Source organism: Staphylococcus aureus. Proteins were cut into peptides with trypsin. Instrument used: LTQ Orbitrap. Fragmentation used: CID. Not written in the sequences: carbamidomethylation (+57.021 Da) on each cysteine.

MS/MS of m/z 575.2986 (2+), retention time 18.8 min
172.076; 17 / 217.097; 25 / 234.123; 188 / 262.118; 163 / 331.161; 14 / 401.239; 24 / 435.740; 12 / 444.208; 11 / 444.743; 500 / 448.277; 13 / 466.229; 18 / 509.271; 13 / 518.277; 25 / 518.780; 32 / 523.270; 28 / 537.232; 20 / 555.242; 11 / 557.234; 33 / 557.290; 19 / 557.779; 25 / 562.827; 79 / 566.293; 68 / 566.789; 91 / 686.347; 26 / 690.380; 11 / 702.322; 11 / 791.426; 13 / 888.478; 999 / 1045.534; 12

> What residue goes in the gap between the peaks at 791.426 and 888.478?
Observed 97.052, residue mass 97.053, matched to proline (P).

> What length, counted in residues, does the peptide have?
10 residues long.

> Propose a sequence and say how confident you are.
NFPTNQTSLK (prob. 0.99)

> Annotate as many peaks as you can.
y8 (888.478); y8(2+) (444.743); a2 (234.123); b2 (262.118); prec-17(2+) (566.789); prec-18(2+) (566.293); b5-17 (557.234); y9(2+) M+1 (518.780); y9(2+) (518.277); y9-18(2+) (509.271); y4 (448.277); y7 (791.426); y8-18(2+) (435.740); y6 (690.380); b6 (702.322)